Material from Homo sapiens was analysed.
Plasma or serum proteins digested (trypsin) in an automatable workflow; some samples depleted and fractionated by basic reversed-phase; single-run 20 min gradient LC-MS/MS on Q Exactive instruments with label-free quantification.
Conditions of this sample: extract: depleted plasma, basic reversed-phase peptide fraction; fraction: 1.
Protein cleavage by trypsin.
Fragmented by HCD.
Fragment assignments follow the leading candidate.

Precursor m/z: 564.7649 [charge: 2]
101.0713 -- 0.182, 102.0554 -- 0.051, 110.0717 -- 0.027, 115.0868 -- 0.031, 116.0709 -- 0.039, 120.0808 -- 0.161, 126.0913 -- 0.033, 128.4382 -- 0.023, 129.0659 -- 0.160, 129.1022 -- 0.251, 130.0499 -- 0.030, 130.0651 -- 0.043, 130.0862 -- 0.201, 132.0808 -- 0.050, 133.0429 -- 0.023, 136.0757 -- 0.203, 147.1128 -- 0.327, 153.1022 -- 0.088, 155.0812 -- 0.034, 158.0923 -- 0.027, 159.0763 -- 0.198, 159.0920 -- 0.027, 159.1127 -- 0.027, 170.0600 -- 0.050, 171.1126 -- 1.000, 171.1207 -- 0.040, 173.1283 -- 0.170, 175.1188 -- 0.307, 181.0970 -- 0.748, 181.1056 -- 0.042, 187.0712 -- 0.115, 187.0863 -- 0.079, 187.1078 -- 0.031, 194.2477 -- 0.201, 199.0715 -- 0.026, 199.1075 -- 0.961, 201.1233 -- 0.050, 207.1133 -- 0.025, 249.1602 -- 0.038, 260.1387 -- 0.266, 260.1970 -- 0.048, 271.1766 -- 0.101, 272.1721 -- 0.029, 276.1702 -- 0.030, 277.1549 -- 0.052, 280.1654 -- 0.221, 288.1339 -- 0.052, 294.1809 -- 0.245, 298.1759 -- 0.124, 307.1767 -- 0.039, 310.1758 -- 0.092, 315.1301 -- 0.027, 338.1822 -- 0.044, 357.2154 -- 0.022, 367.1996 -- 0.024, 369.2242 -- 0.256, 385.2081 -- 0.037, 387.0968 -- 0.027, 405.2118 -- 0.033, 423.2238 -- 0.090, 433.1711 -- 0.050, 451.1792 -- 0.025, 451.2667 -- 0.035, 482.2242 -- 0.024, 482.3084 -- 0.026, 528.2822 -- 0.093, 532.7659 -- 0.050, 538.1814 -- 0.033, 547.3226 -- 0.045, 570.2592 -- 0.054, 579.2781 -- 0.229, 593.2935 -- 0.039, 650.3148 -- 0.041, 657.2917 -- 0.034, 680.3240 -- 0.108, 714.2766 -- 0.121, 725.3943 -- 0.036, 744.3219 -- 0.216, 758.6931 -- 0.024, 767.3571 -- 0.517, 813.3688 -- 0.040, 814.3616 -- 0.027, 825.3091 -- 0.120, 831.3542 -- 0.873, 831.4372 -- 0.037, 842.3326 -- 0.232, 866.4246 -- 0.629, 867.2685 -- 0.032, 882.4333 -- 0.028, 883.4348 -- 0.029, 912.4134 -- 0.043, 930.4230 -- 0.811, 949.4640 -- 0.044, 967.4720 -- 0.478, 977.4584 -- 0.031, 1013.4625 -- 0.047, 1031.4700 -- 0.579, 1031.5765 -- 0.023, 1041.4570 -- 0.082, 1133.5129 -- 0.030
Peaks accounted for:
147.1128,y1
294.1809,y2
423.2238,y3
570.2592,y4
657.2917,y5
744.3219,y6
831.3542,y7
930.4230,y8
1031.4700,y9
199.1075,b2
298.1759,b3
385.2081,b4
129.1022,y1-H2O
130.0862,y1-NH3
276.1702,y2-H2O
277.1549,y2-NH3
405.2118,y3-H2O
593.2935,y5-CH4SO
680.3240,y6-CH4SO
767.3571,y7-CH4SO
866.4246,y8-CH4SO
912.4134,y8-H2O
967.4720,y9-CH4SO
1013.4625,y9-H2O
181.0970,b2-H2O
280.1654,b3-H2O
367.1996,b4-H2O
171.1126,a2
357.2154,a4
532.7659,prec-CH4SO++
159.1127,int VS-CO
173.1283,int TV-CO
187.1078,int VS
201.1233,int TV
102.0554,immonium E
120.0808,immonium F
Best hit: PTVSSSM(ox)EFK (0.99)
Formula: C48H77N11O18S | Monoisotopic mass: 1127.5169 Da | Precursor error: -1.4 ppm | Bond coverage: 9 of 9 | Protein match: Apolipoprotein B-100 (APOB, P04114) | Protein positions: 3452-3461 | Taxon: Homo sapiens